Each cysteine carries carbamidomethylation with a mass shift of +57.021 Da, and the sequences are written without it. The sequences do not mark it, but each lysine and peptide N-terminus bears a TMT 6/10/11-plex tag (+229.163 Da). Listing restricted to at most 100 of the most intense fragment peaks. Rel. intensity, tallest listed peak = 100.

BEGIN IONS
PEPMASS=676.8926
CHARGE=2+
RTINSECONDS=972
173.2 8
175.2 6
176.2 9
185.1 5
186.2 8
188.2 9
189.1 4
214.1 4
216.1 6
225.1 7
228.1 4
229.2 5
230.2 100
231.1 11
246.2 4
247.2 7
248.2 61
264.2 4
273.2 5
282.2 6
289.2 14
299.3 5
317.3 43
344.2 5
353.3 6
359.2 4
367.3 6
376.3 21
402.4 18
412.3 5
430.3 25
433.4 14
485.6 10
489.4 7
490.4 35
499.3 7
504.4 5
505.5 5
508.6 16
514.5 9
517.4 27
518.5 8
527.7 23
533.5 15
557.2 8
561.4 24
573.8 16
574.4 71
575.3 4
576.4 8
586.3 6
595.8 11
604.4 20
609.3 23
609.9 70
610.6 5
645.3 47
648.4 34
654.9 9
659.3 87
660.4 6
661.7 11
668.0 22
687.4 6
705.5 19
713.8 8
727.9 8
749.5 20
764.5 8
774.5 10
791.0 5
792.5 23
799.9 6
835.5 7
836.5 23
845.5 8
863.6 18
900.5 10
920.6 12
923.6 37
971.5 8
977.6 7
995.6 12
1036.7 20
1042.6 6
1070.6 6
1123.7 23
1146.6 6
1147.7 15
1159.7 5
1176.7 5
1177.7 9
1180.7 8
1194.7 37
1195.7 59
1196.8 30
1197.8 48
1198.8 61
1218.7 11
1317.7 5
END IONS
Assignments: 289.2 [a1]; 317.3 [b1]; 359.2 [y1-17]; 376.3 [y1]; 402.4 [a2]; 412.3 [b2-18]; 430.3 [b2]; 433.4 [y2]; 489.4 [a3]; 490.4 [y3]; 499.3 [b3-18]; 517.4 [b3]; 518.5 [b3+i]; 561.4 [y4]; 576.4 [a4]; 586.3 [b4-18]; 604.4 [b4]; 648.4 [y5]; 668.0 [precursor-18^2]; 687.4 [b5-18]; 705.5 [b5]; 749.5 [y6]; 764.5 [a6]; 774.5 [b6-18]; 792.5 [b6]; 835.5 [a7]; 836.5 [y7]; 845.5 [b7-18]; 863.6 [b7]; 920.6 [b8]; 923.6 [y8]; 977.6 [b9]; 1036.7 [y9]
Peptide call: SLSSTSAGGK (confident)
Modified residues: only the fixed ones
Precursor error: -0.5 ppm
Intensity explained: 33%
Protein: BCL-6 corepressor (BCOR, Q6W2J9)
Protein's organism: Homo sapiens
Observed mass: 1351.771 Da

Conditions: Organism: Homo sapiens. Digested with trypsin. Instrument = Orbitrap Fusion; fragmentation = HCD. Fragments were measured at unit resolution, so match them within 0.5 m/z.